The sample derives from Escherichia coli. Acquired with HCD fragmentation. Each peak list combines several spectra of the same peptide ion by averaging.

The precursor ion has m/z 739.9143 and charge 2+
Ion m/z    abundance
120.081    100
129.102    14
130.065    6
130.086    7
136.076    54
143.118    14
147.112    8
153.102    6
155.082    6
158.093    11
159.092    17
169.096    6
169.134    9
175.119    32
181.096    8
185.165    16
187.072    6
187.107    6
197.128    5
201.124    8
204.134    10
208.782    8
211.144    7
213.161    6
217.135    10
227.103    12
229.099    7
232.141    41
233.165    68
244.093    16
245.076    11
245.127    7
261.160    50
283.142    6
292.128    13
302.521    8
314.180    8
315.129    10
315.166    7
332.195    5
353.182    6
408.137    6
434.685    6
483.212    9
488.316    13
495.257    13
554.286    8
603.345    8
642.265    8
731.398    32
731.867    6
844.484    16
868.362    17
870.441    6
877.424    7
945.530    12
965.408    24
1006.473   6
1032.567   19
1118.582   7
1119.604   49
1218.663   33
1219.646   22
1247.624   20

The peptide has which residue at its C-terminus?
Residue: arginine (R).

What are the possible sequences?
FLVSSTIQDILSR (99%)

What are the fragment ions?
120.081 -> imm. F; 158.093 -> y1-NH3; 169.096 -> internal VS-H2O; 175.119 -> y1; 185.165 -> internal LV-CO; 187.107 -> internal VS; 201.124 -> internal LS; 213.161 -> internal LV; 233.165 -> a2; 244.093 -> internal QD; 245.127 -> y2-NH3; 261.160 -> b2; 488.316 -> y4; 603.345 -> y5; 731.398 -> y6; 844.484 -> y7; 945.530 -> y8; 1032.567 -> y9; 1119.604 -> y10; 1218.663 -> y11

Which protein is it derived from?
Glycogen phosphorylase (glgP, P0AC86), residues 288 to 300.

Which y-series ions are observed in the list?
y1, y4, y5, y6, y7, y8, y9, y10 and y11.

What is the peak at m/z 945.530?
m/z 945.530 is due to y8, that is, the last 8 residues (TIQDILSR), charge 1+.